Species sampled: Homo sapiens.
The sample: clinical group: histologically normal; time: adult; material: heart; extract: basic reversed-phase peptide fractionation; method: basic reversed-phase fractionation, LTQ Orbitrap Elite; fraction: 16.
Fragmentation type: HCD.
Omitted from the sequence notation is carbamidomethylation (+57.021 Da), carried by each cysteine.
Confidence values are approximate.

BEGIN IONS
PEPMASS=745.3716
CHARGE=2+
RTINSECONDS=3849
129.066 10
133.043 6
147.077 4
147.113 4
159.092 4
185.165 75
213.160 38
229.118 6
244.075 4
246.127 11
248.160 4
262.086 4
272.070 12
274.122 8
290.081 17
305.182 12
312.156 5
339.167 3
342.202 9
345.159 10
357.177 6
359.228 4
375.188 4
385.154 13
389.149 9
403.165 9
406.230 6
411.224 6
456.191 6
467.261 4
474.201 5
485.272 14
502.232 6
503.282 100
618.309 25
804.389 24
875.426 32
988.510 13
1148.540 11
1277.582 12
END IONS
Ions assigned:
ion	m/z
y5	503.282
a2	185.165
b2	213.160
y8	875.426
y6	618.309
y7	804.389
EC internal	290.081
y5-H2O	485.272
ECL-H2O internal	385.154
y9	988.510
y3	305.182
EC-H2O internal	272.070
y11	1277.582
CL-CO internal	246.127
y10	1148.540
CLA internal	345.159
ECL internal	403.165
b3	342.202
VEC internal	389.149
CL internal	274.122
imm. C(cam)	133.043
VE internal	229.118
y4	406.230
PTGT internal	357.177
b4	502.232
ECLA internal	474.201
EC-CO internal	262.086
y2	248.160
imm. W	159.092
y1	147.113
Best candidate: IVECLAWDPTGTK (99%)
Mass error: +0.3 ppm
Matched intensity: 91%
Protein match: Titin (TTN, Q8WZ42)
Protein positions: 16974-16986
Taxon: Homo sapiens
Measured neutral mass: 1488.729 Da
Residues whose order the peaks leave open: I1-V2